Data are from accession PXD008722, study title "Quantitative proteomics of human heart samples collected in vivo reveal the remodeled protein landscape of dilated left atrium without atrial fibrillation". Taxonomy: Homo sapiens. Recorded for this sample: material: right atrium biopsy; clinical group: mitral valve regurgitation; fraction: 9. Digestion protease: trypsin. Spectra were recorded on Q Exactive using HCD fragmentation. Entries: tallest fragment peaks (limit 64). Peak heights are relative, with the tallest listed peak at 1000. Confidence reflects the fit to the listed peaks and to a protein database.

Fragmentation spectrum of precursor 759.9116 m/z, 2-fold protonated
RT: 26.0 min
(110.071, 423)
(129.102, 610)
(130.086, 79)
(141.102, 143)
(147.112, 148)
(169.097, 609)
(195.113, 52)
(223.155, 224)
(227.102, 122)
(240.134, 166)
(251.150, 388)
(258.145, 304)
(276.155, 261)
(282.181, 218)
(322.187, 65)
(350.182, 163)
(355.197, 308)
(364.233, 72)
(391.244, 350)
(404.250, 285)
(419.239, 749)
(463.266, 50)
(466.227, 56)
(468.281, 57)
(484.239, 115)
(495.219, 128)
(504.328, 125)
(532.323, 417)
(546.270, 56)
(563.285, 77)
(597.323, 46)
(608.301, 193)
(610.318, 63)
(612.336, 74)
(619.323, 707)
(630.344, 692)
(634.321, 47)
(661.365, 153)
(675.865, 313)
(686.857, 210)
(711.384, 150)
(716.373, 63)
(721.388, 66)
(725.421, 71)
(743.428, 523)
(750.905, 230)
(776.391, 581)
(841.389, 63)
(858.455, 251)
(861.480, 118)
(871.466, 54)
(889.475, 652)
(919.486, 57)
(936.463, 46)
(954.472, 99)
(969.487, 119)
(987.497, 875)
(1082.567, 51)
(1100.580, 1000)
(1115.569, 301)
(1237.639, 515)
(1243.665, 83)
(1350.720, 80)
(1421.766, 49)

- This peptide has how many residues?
  It contains 13 residues.

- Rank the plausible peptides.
  PALHIEDLPEKEK [99%]

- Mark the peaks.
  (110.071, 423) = immonium H
(129.102, 610) = y1-H2O
(130.086, 79) = y1-NH3
(141.102, 143) = a2
(147.112, 148) = y1
(169.097, 609) = b2
(195.113, 52) = ?
(223.155, 224) = LH-CO internal
(227.102, 122) = PE internal
(240.134, 166) = ?
(251.150, 388) = LH internal
(258.145, 304) = y2-H2O
(276.155, 261) = y2
(282.181, 218) = b3
(322.187, 65) = ALH internal
(350.182, 163) = ?
(355.197, 308) = PEK internal
(364.233, 72) = LHI internal
(391.244, 350) = a4
(404.250, 285) = y3
(419.239, 749) = b4
(463.266, 50) = ?
(466.227, 56) = ?
(468.281, 57) = LPEK internal
(484.239, 115) = PEKE internal
(495.219, 128) = HIED internal
(504.328, 125) = a5
(532.323, 417) = b5
(546.270, 56) = ?
(563.285, 77) = ?
(597.323, 46) = ?
(608.301, 193) = ?
(610.318, 63) = y10-H2O++
(612.336, 74) = y5-H2O
(619.323, 707) = y10++
(630.344, 692) = y5
(634.321, 47) = ?
(661.365, 153) = b6
(675.865, 313) = y11++
(686.857, 210) = b12++
(711.384, 150) = y12++
(716.373, 63) = ?
(721.388, 66) = ?
(725.421, 71) = y6-H2O
(743.428, 523) = y6
(750.905, 230) = precursor-H2O++
(776.391, 581) = b7
(841.389, 63) = ?
(858.455, 251) = y7
(861.480, 118) = a8
(871.466, 54) = b8-H2O
(889.475, 652) = b8
(919.486, 57) = ?
(936.463, 46) = ?
(954.472, 99) = ?
(969.487, 119) = y8-H2O
(987.497, 875) = y8
(1082.567, 51) = y9-H2O
(1100.580, 1000) = y9
(1115.569, 301) = b10
(1237.639, 515) = y10
(1243.665, 83) = b11
(1350.720, 80) = y11
(1421.766, 49) = y12